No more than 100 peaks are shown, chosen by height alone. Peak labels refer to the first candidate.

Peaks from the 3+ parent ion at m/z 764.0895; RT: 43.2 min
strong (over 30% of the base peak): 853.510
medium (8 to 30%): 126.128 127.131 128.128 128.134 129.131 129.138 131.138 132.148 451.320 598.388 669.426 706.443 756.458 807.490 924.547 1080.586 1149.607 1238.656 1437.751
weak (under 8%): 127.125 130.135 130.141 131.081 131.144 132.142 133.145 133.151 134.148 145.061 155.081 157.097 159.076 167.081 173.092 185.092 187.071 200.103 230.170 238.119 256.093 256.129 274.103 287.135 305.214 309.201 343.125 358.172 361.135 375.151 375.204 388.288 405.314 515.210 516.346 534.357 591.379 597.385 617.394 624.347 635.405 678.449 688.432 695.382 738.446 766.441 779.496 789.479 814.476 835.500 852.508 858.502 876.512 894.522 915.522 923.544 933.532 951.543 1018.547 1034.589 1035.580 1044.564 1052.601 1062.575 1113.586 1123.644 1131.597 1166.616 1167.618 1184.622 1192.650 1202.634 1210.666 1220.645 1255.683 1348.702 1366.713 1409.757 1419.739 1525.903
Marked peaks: 451.32 -> y1+, 598.39 -> y2+, 669.43 -> y3+, 756.46 -> y4+, 853.51 -> y5+, 924.55 -> y6+, 1052.60 -> y7+, 1123.64 -> y8+, 1210.67 -> y9+, 534.36 -> b2+, 635.41 -> b3+, 706.44 -> b4+, 807.49 -> b5+, 894.52 -> b6+, 951.54 -> b7+, 1080.59 -> b8+, 1238.66 -> b10+, 1366.71 -> b11+, 1437.75 -> b12+, 738.45 -> y4-H2O+, 835.50 -> y5-H2O+, 1034.59 -> y7-H2O+, 1035.58 -> y7-NH3+, 516.35 -> b2-H2O+, 617.39 -> b3-H2O+, 309.20 -> b3-H2O++, 688.43 -> b4-H2O+, 789.48 -> b5-H2O+, 876.51 -> b6-H2O+, 933.53 -> b7-H2O+, 1062.58 -> b8-H2O+, 1149.61 -> b9-H2O+, 1220.65 -> b10-H2O+, 1348.70 -> b11-H2O+, 1419.74 -> b12-H2O+, 405.31 -> a1+, 678.45 -> a4+, 779.50 -> a5+, 923.54 -> a7+, 1409.76 -> a12+, 131.08 -> int. SA-CO, 145.06 -> int. SG, 155.08 -> int. TA-H2O, 157.10 -> int. PS-CO, 159.08 -> int. SA, 167.08 -> int. PS-H2O, 173.09 -> int. TA, 185.09 -> int. PS, 187.07 -> int. GE, 200.10 -> int. AQ, 238.12 -> int. APS-H2O, 256.09 -> int. SGE-H2O, 256.13 -> int. APS, 274.10 -> int. SGE, 287.14 -> int. SAQ, 358.17 -> int. SAQA, 361.14 -> int. SGES, 375.15 -> int. TSGE, 305.21 -> cleaved tag, 126.13 -> reporter, 127.13 -> reporter, 127.13 -> reporter, 128.13 -> reporter, 128.13 -> reporter, 129.13 -> reporter, 129.14 -> reporter, 130.14 -> reporter, 130.14 -> reporter, 131.14 -> reporter, 131.14 -> reporter, 132.14 -> reporter, 132.15 -> reporter, 133.15 -> reporter, 133.15 -> reporter, 134.15 -> reporter
Top hit: K[+304.2071]TTATSGESAQAPSAFK[+304.2071] - 0.98
Mods: a TMTpro tag on K1 and a TMTpro tag on K17
Calculated monoisotopic mass: 2289.2462 Da
Backbone bonds with an ion: 15 of 16
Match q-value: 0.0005

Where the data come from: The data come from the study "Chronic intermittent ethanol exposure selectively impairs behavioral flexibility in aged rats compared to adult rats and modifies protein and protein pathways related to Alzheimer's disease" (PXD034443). The sample analysed here came from Rattus norvegicus. Sample conditions: material: hippocampus; time: young adult (8 weeks old at start); tmt mix: ethanol gavage and water gavage rats; fraction: 1. Peptides were produced with trypsin as the protease. The spectra were recorded on Q Exactive HF.